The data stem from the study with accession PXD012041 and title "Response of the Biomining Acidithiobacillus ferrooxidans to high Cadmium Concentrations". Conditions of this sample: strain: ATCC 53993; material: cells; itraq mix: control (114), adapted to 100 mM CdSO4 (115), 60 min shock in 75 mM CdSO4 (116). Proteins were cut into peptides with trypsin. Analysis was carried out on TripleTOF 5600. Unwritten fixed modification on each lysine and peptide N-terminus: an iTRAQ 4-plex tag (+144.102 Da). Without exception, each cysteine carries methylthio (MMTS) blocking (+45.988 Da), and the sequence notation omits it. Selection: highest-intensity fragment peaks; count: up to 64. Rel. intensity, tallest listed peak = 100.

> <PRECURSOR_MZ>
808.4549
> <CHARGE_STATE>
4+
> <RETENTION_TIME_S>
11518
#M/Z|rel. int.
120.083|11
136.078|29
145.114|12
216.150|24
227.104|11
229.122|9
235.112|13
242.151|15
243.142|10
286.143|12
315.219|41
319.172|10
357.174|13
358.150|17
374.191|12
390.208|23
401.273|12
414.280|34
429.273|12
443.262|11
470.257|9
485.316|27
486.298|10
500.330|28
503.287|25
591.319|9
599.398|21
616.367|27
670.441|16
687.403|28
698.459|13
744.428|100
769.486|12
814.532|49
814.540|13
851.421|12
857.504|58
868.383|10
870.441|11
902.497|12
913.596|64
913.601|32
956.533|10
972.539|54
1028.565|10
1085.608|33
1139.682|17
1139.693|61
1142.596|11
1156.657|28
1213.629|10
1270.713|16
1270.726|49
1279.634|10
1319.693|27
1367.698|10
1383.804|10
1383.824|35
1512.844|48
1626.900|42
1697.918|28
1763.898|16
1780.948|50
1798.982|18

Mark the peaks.
mz,ion
319.17,y3 +GSR
390.21,y4 +A
503.29,y5 +I
616.37,y6 +L
687.40,y7 +A
744.43,y8 +G
857.50,y9 +L
972.54,y10 +D
1085.61,y11 +L
1156.66,y12 +A
216.15,b1 +A
315.22,b2 +V
414.28,b3 +V
485.32,b4 +A
814.54,b6 +GK
913.60,b7 +V
1139.69,b9 +PE
1270.73,b10 +M
1383.82,b11 +L
1512.84,b12 +E
1626.90,b13 +N
1697.92,b14 +A
1798.98,b15 +T
956.53,b16++ +I
243.14,y5-H2O++
1780.95,b15-H2O
357.17,int. LEN
500.33,int. VAGK
136.08,Y immonium

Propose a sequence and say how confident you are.
1) AVVAGKVPEMLENATIYALDLGALIAGSR (confidence 99%)

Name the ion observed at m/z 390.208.
Peak m/z 390.208 -> y4: the last 4 residues (AGSR), charge 1+.

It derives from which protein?
ATP-dependent Clp protease, ATP-binding subunit ClpA (clpA, B7J539), residues 229 to 257.

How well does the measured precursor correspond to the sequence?
The computed m/z is 808.4570; the error is therefore -2.6 ppm.

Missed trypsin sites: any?
Count: 1. Location: after K6.